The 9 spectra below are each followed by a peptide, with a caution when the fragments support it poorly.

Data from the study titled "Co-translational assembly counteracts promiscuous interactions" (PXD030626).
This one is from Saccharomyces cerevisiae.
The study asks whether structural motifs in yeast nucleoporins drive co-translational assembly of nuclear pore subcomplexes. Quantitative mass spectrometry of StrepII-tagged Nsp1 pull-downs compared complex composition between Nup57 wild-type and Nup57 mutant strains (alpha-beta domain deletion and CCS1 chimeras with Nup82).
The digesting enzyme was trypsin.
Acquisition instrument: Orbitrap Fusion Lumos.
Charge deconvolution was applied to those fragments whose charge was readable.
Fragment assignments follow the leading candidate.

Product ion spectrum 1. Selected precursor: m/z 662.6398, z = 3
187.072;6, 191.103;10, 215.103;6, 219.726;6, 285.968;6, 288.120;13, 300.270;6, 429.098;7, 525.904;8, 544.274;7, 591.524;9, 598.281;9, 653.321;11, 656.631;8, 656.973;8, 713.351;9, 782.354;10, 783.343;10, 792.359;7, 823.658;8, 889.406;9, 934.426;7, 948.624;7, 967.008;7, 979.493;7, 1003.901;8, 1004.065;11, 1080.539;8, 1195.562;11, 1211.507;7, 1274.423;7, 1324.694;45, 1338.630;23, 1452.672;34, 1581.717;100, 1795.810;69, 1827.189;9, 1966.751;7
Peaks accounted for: 191.10 [y2]; 979.49 [b8]; 1080.54 [b9]; 1338.63 [b11]; 1452.67 [b12]; 1581.72 [b13]; 1795.81 [b15]; 288.12 [y3-H2O]; 782.35 [b13-H2O++]; 889.41 [b15-H2O++]; 656.63 [prec-H2O+++]; 187.07 [int(DA)]; 215.10 [int(VD)]
Sequence: KLTQNQEHTEENEVDAT, strong, 85%

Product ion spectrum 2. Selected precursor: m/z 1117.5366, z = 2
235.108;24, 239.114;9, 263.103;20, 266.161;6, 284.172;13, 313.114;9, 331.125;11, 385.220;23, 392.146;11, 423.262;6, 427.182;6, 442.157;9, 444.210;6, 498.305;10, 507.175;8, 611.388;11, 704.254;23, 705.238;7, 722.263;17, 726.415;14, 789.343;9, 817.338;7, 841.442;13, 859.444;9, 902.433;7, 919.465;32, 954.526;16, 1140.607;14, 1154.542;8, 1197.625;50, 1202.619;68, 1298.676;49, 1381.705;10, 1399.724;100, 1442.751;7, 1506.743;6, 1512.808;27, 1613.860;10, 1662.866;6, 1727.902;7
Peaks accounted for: 284.17 [y2]; 385.22 [y3]; 498.31 [y4]; 611.39 [y5]; 726.42 [y6]; 841.44 [y7]; 954.53 [y8]; 1140.61 [y9]; 1197.63 [y10]; 1298.68 [y11]; 1399.72 [y12]; 1512.81 [y13]; 1613.86 [y14]; 1727.90 [y15]; 263.10 [b2]; 392.15 [b3]; 507.18 [b4]; 722.26 [b6]; 266.16 [y2-H2O]; 1381.71 [y12-H2O]; 704.25 [b6-H2O]; 705.24 [b6-NH3]; 817.34 [b7-H2O]; 235.11 [a2]; 239.11 [int(TH)]; 313.11 [int(DNT-H2O)]; 331.13 [int(DNT)]; 444.21 [int(DNTI)]
Sequence: DFEDNTITTGWLDDLITHK, very strong, 99%

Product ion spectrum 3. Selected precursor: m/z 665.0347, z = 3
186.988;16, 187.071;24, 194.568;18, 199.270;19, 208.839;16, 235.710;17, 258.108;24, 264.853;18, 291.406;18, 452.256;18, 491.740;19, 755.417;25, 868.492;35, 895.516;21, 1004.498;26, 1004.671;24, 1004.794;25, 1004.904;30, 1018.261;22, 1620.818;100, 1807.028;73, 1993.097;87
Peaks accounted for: none made
Sequence: no confident match

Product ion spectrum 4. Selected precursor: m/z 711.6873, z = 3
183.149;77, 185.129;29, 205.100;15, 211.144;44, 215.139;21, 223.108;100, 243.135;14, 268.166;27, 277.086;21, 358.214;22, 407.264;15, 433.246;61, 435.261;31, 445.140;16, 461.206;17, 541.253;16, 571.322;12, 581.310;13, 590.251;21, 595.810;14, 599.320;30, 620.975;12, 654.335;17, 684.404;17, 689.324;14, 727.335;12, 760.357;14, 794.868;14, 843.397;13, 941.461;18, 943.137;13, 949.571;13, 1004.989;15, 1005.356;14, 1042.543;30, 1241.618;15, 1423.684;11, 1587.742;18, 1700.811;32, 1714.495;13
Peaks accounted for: 223.11 [y2]; 433.25 [y4]; 185.13 [b2]; 461.21 [b4]; 590.25 [b5]; 760.36 [b7]; 1587.74 [b14]; 1700.81 [b15]; 843.40 [b8-H2O]; 268.17 [int(PIG)]; 358.21 [int(FIP)]
Sequence: AIEM[Oxidation]EGLTWGAHQFIPIGF, strong, 90%

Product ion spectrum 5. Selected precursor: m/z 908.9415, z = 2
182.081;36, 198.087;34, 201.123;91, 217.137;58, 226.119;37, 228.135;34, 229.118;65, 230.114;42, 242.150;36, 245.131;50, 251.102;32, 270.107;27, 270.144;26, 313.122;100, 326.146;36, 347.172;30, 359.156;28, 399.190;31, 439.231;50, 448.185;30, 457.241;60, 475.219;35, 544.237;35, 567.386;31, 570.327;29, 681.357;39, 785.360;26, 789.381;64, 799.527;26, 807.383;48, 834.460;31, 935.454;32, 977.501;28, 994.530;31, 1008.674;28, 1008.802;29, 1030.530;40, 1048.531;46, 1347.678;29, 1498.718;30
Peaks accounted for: 182.08 [y1]; 313.12 [y2]; 229.12 [b2]; 807.38 [b7]; 935.45 [b8]; 1048.53 [b9]; 475.22 [b4-H2O]; 789.38 [b7-H2O]; 1030.53 [b9-H2O]; 201.12 [a2]; 228.14 [int(LGG)]
Sequence: EVYTSNLQLGGTQIMY, strong, 90%

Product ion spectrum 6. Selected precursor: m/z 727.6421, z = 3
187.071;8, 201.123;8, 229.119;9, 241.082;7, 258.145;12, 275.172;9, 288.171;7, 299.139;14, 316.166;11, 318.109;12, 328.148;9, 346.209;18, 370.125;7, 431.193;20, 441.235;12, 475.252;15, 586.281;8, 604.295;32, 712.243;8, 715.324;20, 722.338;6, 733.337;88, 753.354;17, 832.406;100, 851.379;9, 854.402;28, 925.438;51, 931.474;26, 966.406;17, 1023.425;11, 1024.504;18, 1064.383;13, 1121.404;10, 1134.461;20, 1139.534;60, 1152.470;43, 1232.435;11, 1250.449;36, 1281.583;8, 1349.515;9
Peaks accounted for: 275.17 [y2]; 346.21 [y3]; 475.25 [y4]; 604.30 [y5]; 733.34 [y6]; 832.41 [y7]; 931.47 [y8]; 441.24 [b4]; 1064.38 [b9]; 1121.40 [b10]; 1250.45 [b11]; 1349.52 [b12]; 258.15 [y2-NH3]; 586.28 [y5-H2O]; 715.32 [y6-H2O]; 722.34 [b7-H3PO4]; 851.38 [b8-H3PO4]; 966.41 [b9-H3PO4]; 1023.43 [b10-H3PO4]; 1152.47 [b11-H3PO4]; 1232.44 [b11-H2O]; 187.07 [int(GE)]; 201.12 [int(EV-CO)]; 229.12 [int(EV)]; 328.15 [int(PET)]
Sequence: LPETPS[Phospho]DEDGEVVEEEAQK, strong, 85% / LPET[Phospho]PSDEDGEVVEEEAQK, very weak, 10%
The site of the modification is ambiguous.

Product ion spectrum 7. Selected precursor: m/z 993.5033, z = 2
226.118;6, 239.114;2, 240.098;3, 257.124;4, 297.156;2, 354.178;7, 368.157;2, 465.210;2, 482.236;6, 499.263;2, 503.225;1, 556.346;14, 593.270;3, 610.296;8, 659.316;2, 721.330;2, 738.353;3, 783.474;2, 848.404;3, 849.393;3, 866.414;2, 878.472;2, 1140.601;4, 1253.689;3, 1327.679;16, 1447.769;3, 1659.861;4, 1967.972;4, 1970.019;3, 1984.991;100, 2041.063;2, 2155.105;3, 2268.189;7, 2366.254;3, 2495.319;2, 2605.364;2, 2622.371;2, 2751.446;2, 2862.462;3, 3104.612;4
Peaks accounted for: 1327.68 [y12]; 1659.86 [y15]; 659.32 [b6]; 738.35 [b7-H2O]
Sequence: PNDGFKPSGGTLHELNFR, weak, 55%

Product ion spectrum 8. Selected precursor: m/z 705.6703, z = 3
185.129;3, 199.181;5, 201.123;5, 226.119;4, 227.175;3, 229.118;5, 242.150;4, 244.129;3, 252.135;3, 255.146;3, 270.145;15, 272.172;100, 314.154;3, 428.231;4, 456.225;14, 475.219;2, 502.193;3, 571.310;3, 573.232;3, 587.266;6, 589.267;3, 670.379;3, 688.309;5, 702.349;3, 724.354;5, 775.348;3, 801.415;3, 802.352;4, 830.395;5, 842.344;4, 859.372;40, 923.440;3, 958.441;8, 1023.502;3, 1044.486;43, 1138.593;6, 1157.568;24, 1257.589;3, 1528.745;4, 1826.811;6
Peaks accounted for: 272.17 [y2]; 688.31 [y5]; 802.35 [y6]; 859.37 [y7]; 958.44 [y8]; 1528.75 [y13]; 830.40 [y14++]; 923.44 [y15++]; 270.15 [b2]; 456.23 [b3]; 587.27 [b4]; 1044.49 [b8]; 1157.57 [b9]; 255.15 [y2-NH3]; 842.34 [y7-NH3]; 252.14 [b2-H2O]; 1826.81 [b15-NH3]; 242.15 [a2]; 428.23 [a3]; 201.12 [int(DL-CO)]; 229.12 [int(DL)]; 244.13 [int(DK)]
Sequence: [Formyl]-LQWMVDKDLVGNWDDPR, strong, 85%

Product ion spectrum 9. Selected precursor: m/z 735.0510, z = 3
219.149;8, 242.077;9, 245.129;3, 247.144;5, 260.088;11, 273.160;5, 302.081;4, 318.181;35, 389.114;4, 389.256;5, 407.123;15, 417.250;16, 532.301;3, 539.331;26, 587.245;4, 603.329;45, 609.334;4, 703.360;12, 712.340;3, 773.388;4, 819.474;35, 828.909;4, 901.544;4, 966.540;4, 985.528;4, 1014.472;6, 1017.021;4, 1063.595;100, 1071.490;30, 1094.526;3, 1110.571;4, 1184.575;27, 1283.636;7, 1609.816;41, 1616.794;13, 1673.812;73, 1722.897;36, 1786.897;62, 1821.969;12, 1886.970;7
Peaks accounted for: 603.33 [y5]; 773.39 [y13++]; 1616.79 [y14]; 1673.81 [y15]; 1786.90 [y16]; 1017.02 [y18++]; 318.18 [b3]; 417.25 [b4]; 245.13 [y4-NH3++]; 539.33 [y5-CH4SO]; 1609.82 [y15-CH4SO]; 1722.90 [y16-CH4SO]; 1821.97 [y17-CH4SO]; 389.26 [a4]
Sequence: GIFVIGATNRPDMIDPAM[Oxidation]LR, moderate, 75%